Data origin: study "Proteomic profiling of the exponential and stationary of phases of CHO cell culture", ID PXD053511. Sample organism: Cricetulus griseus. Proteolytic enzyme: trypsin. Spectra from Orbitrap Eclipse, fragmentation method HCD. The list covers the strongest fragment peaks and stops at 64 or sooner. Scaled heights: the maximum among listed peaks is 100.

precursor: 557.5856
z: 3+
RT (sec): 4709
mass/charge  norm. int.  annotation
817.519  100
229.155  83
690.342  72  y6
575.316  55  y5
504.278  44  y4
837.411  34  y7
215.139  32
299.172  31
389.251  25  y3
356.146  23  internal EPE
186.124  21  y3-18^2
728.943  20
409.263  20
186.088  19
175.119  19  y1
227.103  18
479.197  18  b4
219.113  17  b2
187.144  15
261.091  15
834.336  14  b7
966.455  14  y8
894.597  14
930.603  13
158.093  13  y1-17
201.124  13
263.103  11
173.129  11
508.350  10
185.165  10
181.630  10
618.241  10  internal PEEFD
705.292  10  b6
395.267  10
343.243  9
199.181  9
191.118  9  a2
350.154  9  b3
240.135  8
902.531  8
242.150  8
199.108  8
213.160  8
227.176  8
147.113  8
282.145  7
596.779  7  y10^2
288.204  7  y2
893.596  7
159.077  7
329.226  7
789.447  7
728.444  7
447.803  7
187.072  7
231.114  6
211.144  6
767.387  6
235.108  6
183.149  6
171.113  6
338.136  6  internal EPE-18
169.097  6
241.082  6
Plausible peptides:
- FAMEPEEFDADTLR, 0.99
Modifications: none
Formula: C73H107N17O26S
Monoisotopic mass: 1669.7294 Da
Intensity explained: 40%
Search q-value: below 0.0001
Order not fixed by the main ion series: F1-A2, P5-E6